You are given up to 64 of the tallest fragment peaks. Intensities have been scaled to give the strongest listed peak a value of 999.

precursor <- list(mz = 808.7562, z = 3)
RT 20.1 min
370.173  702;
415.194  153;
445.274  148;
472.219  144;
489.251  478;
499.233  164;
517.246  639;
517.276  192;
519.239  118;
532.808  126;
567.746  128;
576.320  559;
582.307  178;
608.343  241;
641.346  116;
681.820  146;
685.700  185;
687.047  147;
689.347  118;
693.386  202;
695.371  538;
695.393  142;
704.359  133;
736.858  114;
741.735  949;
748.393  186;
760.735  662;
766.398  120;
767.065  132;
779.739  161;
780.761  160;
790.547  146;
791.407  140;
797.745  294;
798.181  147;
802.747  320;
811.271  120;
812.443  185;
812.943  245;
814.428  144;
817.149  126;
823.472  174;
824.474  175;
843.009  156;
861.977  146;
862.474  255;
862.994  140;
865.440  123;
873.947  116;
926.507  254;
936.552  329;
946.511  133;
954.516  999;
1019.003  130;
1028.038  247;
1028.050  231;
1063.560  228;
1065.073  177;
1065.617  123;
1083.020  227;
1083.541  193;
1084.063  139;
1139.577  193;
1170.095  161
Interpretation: SGGPAFGQVKSQESQIKSYGQLK
Match probability: 99%
Elemental formula: C106H170N30O35 | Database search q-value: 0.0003 | Neutral mass: 2423.247 Da | Order not fixed by the main ion series: S1-G2, G7-Q8, S11-E13
Fragment annotation:
370.173 → b5
445.274 → y4
499.233 → b6-H2O
517.246 → b6
532.808 → y9^2
576.320 → y10^2
608.343 → y5
695.371 → y6
741.735 → y20^3
748.393 → y13^2
760.735 → y21^3
802.747 → parent-H2O^3
812.443 → y14^2
812.943 → y14^2+i
823.472 → y7
824.474 → y7+i
861.977 → y15^2
862.474 → y15^2+i
865.440 → b17^2
936.552 → y8
954.516 → y17^2
1019.003 → b20^2
1028.050 → y18^2
1063.560 → y19^2
1083.020 → b21^2
1139.577 → b22^2

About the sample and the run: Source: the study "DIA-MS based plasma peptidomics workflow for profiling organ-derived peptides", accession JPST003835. In terms of species, the sample is from Mus musculus. Experimental condition: material: muscle; extract: endogenous peptide extract. Prep note: protease digestion skipped. Note that the instrument was timsTOF HT.